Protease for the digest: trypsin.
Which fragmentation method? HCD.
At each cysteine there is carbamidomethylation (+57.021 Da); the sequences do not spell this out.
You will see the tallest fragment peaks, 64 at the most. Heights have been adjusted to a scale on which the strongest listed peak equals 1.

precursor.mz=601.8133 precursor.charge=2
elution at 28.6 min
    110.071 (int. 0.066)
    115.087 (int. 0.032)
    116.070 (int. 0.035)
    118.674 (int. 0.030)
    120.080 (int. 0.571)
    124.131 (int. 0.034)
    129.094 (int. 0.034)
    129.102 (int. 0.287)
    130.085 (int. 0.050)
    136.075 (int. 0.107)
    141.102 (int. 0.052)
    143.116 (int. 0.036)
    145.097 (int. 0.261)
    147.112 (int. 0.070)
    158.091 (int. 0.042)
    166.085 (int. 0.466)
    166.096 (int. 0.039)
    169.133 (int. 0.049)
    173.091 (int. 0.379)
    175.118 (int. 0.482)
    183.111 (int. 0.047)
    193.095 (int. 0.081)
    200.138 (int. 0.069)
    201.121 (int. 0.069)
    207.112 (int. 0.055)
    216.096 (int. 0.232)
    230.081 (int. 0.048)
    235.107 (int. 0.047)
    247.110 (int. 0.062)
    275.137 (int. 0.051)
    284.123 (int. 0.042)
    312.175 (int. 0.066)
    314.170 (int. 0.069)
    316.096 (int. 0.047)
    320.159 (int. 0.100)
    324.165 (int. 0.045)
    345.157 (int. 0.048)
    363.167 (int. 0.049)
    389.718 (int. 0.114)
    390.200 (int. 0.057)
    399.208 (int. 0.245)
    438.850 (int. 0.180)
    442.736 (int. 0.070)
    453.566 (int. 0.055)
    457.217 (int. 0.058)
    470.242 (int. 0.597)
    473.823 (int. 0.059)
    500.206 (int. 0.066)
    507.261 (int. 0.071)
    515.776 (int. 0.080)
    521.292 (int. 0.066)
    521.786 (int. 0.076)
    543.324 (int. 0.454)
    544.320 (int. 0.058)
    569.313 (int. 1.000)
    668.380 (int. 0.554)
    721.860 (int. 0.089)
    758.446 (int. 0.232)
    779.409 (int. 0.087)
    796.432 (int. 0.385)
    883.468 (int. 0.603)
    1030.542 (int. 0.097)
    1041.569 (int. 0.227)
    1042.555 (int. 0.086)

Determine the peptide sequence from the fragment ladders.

Neutral precursor mass: 1201.612 Da, from m/z 601.8133 at charge 2+.

Stepping through the y ions from the C-terminus, beginning from water plus a proton (19.018):
y1 175.118: +156.100 = R
y2 312.175: +137.057 = H
y3 399.208: +87.033 = S
y4 470.242: +71.034 = A
y5 569.313: +99.071 = V
y6 668.380: +99.067 = V
y7 796.432: +128.052 = Q
y8 883.468: +87.036 = S
y9 1030.542: +147.074 = F
Remaining mass between the last y ion and MH+: 172.08 = perhaps A + T (order unknown)

The b series is read from the N-terminus and starts from a proton (1.007):
b2 173.091: +172.084 = perhaps A + T (order unknown)
b3 320.159: +147.068 = F

Together the steps give [gap 172.084]FSQVVASHR, with each open stretch written as its mass.

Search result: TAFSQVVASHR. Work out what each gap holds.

172.084: TA, 172.085 by calculation
Total: 1201.620 Da calculated, 1201.612 Da from the precursor.

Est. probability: 99%
Ion assignments:
m/z 569.313: y5
m/z 883.468: y8
m/z 470.242: y4
m/z 120.080: Imm-F
m/z 668.380: y6
m/z 175.118: y1
m/z 796.432: y7
m/z 173.091: b2
m/z 145.097: a2
m/z 399.208: y3
m/z 216.096: internal SQ
m/z 389.718: y7-H2O^2
m/z 320.159: b3
m/z 1030.542: y9
m/z 779.409: y7-NH3
m/z 515.776: y9^2
m/z 507.261: y9-NH3^2
m/z 312.175: y2
m/z 110.071: Imm-H
m/z 207.112: internal FS-CO
m/z 363.167: internal FSQ
m/z 235.107: internal FS
m/z 158.091: y1-NH3